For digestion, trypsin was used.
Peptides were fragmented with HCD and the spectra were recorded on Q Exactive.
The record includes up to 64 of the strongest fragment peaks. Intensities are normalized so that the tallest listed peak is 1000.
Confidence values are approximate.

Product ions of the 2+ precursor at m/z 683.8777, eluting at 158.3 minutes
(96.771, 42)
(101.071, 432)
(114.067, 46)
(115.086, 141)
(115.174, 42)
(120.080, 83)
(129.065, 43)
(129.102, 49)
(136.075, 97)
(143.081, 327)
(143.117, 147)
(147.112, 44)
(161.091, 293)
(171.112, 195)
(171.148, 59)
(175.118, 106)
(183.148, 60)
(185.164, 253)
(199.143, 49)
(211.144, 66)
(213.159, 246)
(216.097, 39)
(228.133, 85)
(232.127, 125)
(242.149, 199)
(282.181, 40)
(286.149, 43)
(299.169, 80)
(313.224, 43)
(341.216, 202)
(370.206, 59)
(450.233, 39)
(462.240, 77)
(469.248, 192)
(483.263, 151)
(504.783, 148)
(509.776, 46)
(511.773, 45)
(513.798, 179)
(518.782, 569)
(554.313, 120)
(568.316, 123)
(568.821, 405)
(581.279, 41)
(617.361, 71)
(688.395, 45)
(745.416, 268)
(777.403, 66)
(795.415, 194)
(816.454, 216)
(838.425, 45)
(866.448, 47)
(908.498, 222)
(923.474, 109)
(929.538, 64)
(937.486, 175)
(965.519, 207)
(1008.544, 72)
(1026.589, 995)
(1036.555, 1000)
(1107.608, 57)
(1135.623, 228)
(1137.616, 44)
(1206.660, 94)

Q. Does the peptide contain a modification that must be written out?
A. No, nothing to report.

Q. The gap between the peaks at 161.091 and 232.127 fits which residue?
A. The match is alanine (A): gap 71.036, residue mass 71.037.

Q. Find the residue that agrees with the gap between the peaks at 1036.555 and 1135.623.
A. Here the gap is 99.068, a match for valine (V) with its residue mass of 99.068.

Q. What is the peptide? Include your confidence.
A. VVMNHTIIGAVAAA [confident]

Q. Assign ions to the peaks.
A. [(143.081, "y2-H2O+"), (161.091, "y2+"), (171.148, "a2+"), (199.143, "b2+"), (228.133, "internal GAV"), (232.127, "y3+"), (242.149, "internal IGA"), (299.169, "internal GAVA"), (483.263, "b9++"), (509.776, "b10-H2O++"), (518.782, "b10++"), (568.316, "b11++"), (581.279, "b5+"), (777.403, "b7-H2O+"), (795.415, "b7+"), (908.498, "b8+"), (965.519, "b9+"), (1036.555, "b10+"), (1135.623, "b11+"), (1206.660, "b12+")]
Apparently also in the isolation window: VLQPLAGATLVER, 2+, precursor 683.91. Ions: y1+ 175.118, b2+ 213.159, b3+ 341.216, y5+ 617.361, y6+ 688.395, y7+ 745.416, y8+ 816.454, y9+ 929.538, y10+ 1026.589